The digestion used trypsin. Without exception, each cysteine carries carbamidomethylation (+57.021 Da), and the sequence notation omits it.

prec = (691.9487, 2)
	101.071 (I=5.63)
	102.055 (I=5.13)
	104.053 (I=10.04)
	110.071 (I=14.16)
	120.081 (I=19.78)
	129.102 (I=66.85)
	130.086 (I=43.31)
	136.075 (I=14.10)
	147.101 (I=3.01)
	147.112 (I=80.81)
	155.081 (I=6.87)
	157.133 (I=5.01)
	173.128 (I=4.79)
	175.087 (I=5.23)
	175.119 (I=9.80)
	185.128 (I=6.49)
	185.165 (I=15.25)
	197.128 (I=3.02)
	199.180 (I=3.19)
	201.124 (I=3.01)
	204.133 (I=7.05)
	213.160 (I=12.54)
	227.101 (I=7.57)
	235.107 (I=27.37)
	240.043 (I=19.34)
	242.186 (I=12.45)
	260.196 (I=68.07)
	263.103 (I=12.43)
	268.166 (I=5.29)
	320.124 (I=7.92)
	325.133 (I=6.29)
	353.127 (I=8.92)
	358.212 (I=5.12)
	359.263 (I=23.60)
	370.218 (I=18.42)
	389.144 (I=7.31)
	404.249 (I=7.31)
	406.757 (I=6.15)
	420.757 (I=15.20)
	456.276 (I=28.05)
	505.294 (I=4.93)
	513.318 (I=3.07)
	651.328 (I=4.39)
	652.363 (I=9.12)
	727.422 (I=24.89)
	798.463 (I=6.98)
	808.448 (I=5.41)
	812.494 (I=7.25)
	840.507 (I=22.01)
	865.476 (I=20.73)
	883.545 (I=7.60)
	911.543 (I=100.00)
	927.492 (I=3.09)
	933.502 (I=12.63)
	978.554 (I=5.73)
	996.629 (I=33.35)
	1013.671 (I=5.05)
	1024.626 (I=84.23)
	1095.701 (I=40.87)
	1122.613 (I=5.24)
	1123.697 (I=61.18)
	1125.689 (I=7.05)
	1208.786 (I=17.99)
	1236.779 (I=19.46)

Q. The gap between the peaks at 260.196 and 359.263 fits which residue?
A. Here the gap is 99.067, a match for valine (V) with its residue mass of 99.068.

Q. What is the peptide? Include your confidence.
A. VNRPFLIAIVLK
Est. probability: 0.99
Other contenders: none

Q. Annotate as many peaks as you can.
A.
imm F 120.08
y1-H2O 129.10
y1-NH3 130.09
y1 147.11
IA-CO internal 157.13
IA internal 185.13
IV-CO internal 185.17
IV internal 213.16
y2-H2O 242.19
y2 260.20
PFL internal 358.21
y3 359.26
b3 370.22
b7++ 420.76
b8++ 456.28
b6 727.42
b7 840.51
a8 883.55
b8 911.54
a9 996.63
y9 1013.67
b9 1024.63
a10 1095.70
b10 1123.70
a11 1208.79
b11 1236.78

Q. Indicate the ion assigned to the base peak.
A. The annotation at m/z 911.543 is b8, which stands for the first 8 residues (VNRPFLIA), charge 1+.

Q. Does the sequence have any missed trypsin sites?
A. It has none.

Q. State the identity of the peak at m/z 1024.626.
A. m/z 1024.626: b9, the first 9 residues (VNRPFLIAI), charge 1+.

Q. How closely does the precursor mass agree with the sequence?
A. From the calculated m/z, 691.9477, an error of +1.4 ppm follows.